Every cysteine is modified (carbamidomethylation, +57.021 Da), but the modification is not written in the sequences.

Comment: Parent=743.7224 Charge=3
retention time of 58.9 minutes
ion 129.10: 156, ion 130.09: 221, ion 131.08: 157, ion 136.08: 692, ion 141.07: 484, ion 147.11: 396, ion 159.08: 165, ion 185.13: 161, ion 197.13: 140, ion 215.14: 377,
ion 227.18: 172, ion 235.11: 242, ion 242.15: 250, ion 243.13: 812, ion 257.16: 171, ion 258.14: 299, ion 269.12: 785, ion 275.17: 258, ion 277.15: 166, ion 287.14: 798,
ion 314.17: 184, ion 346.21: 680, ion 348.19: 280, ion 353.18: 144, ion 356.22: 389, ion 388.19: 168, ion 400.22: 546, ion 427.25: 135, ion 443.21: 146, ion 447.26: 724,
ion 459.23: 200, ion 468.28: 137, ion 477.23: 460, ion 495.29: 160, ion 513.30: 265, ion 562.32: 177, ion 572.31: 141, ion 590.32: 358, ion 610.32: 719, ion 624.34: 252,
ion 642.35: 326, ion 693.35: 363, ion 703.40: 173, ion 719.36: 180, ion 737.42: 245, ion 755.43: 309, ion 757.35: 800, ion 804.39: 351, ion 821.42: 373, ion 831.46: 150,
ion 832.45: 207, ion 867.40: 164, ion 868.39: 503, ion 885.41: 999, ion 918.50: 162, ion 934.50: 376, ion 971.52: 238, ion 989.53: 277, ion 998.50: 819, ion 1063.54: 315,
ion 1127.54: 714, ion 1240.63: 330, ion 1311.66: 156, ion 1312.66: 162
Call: GTQLLEIYALEIQM(ox)YTAQK, 99%
Mods: oxidation on M14
Molecular formula: C100H161N23O32S
Calculated mass: 2228.1399 Da
Error: +2.5 ppm
Explained intensity: 88%
Bond coverage: 17 of 18
From protein: COP9 signalosome complex subunit 2 (COPS2, P61201)
Position in protein: 191-209
Protein's organism: Homo sapiens
Measured neutral mass: 2228.145 Da
Peak annotations: y(1)-H2O at 129.10; y(1)-NH3 at 130.09; a(2) at 131.08; imm Y at 136.08; b(2)-H2O at 141.07; y(1) at 147.11; b(2) at 159.08; internal AL at 185.13; internal LE-CO at 215.14; internal LL at 227.18; internal YA at 235.11; internal QL at 242.15; internal LE at 243.13; y(2)-H2O at 257.16; y(2)-NH3 at 258.14; b(3)-H2O at 269.12; y(2) at 275.17; internal IY at 277.15; b(3) at 287.14; internal ALE at 314.17; y(3) at 346.21; internal IYA at 348.19; internal LLE at 356.22; b(4) at 400.22; internal ALEI at 427.25; y(7)++ at 443.21; y(4) at 447.26; internal EIYA at 477.23; b(5)-H2O at 495.29; b(5) at 513.30; y(5) at 610.32; b(6)-H2O at 624.34; b(6) at 642.35; y(6)-CH4SO at 693.35; b(7)-H2O at 737.42; b(7) at 755.43; y(6) at 757.35; y(7)-CH4SO at 821.42; y(7)-H2O at 867.40; y(7)-NH3 at 868.39; y(7) at 885.41; b(8) at 918.50; y(8)-CH4SO at 934.50; b(9)-H2O at 971.52; b(9) at 989.53; y(8) at 998.50; y(9)-CH4SO at 1063.54; y(9) at 1127.54; y(10) at 1240.63; y(11) at 1311.66; y(11) isotope at 1312.66

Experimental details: Taxon: Homo sapiens. Proteins were subjected to digestion with trypsin. These are HCD spectra.